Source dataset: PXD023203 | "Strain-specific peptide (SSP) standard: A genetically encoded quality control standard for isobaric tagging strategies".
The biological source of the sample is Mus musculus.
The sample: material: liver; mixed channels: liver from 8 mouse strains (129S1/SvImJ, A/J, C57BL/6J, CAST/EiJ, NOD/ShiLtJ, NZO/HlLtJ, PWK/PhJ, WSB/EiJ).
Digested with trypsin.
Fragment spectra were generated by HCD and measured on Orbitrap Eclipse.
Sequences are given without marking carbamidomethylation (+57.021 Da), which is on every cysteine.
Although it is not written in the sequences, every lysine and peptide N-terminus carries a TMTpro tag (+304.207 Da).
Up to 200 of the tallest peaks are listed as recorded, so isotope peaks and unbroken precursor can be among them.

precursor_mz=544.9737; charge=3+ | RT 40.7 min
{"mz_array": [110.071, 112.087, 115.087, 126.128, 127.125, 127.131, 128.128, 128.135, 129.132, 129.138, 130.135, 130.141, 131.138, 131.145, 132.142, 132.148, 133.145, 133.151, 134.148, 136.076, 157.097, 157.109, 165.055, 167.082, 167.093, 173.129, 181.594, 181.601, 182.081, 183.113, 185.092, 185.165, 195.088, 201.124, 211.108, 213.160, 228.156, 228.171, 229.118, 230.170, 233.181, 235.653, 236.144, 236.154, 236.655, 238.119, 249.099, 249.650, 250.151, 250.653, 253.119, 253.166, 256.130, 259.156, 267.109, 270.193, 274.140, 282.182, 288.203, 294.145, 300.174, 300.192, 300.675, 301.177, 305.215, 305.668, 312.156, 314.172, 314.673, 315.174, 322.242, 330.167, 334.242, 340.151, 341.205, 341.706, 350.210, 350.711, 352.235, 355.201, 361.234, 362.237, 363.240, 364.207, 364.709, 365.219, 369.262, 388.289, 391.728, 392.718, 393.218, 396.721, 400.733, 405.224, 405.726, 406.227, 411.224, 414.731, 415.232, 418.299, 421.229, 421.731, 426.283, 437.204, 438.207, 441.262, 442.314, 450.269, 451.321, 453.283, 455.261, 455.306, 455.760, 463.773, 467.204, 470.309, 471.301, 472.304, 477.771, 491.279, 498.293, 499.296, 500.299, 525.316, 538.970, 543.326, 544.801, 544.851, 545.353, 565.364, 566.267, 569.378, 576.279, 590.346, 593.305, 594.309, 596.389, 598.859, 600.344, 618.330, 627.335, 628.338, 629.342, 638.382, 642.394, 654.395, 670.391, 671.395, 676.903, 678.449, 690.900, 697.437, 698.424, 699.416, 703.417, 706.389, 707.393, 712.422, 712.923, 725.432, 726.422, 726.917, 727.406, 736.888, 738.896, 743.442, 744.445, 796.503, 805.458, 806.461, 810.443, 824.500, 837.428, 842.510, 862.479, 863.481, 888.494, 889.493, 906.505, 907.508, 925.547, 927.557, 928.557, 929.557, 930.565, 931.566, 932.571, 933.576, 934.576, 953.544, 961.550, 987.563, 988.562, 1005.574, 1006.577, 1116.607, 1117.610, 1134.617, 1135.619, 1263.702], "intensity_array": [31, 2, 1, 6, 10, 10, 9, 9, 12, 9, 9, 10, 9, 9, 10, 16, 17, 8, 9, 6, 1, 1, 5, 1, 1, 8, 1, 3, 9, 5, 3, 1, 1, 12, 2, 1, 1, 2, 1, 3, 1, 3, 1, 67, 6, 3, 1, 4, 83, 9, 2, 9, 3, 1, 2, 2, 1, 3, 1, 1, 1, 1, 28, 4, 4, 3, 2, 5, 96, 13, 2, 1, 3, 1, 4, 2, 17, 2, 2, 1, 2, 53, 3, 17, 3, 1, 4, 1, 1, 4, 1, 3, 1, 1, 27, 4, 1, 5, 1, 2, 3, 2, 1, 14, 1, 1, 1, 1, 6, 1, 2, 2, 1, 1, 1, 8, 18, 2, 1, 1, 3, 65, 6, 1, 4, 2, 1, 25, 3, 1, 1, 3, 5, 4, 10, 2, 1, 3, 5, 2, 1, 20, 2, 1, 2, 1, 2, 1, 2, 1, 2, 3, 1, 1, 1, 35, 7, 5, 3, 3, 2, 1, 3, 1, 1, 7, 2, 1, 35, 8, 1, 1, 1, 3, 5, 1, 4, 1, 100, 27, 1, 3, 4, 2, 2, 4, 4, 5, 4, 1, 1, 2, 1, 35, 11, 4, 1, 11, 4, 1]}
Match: GHEVTVLRPSAY, 99%
PTMs: only the fixed ones
Formula: C67[13C]7H118N18[15N]2O21
Monoisotopic mass: 1631.8956 Da
Precursor error: +2.2 ppm
Cleavages seen: 11 of 11
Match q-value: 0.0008
Measured neutral mass: 1631.899 Da
Peptide ends: one end was not made by the enzyme
Peak annotations:
110.071 immonium H
112.087 immonium R-NH3
126.128 reporter
127.125 reporter
127.131 reporter
128.128 reporter
128.135 reporter
129.132 reporter
129.138 reporter
130.135 reporter
130.141 reporter
131.138 reporter
131.145 reporter
132.142 reporter
132.148 reporter
133.145 reporter
133.151 reporter
134.148 reporter
136.076 immonium Y
157.097 int. PS-CO
167.082 int. PS-H2O
173.129 int. VT-CO
182.081 y1
183.113 int. VT-H2O
185.092 int. PS
185.165 int. VL-CO
201.124 int. VT
211.108 int. EV-H2O
213.160 int. VL
229.118 int. EV
238.119 int. PSA-H2O
249.099 int. HE-H2O
250.151 b2++
250.653 b2++ 13C
253.119 y2
256.130 int. PSA
267.109 int. HE
270.193 int. LR
282.182 int. VTV-H2O
300.192 int. VTV
305.215 tag ion
305.668 b3-H2O++
312.156 int. EVT-H2O
314.673 b3++
315.174 b3++ 13C
330.167 int. EVT
334.242 a1
340.151 y3
355.201 b4-H2O++
362.237 b1
363.240 b1 13C
364.207 b4++
364.709 b4++ 13C
369.262 int. VLR
405.726 b5-H2O++
406.227 b5-H2O++ 13C
414.731 b5++
415.232 b5++ 13C
437.204 y4
438.207 y4 13C
455.261 b6-H2O++
455.760 b6-H2O++ 13C
470.309 int. TVLR
471.301 a2
472.304 a2 13C
499.296 b2
500.299 b2 13C
538.970 precursor-H2O+++
576.279 y5-NH3
590.346 b8-NH3++
593.305 y5
594.309 y5 13C
598.859 b8++
600.344 a3
627.335 y11-H2O++
628.338 b3
629.342 b3 13C
638.382 b9-H2O++
690.900 b10++
699.416 a4
706.389 y6
707.393 y6 13C
726.422 b11++
726.917 b11++ 13C
727.406 b4
805.458 y7
806.461 y7 13C
810.443 b5-H2O
888.494 y8-H2O
889.493 y8-H2O 13C
906.505 y8
907.508 y8 13C
987.563 y9-H2O
988.562 y9-H2O 13C
1005.574 y9
1006.577 y9 13C
1116.607 y10-H2O
1117.610 y10-H2O 13C
1134.617 y10
1135.619 y10 13C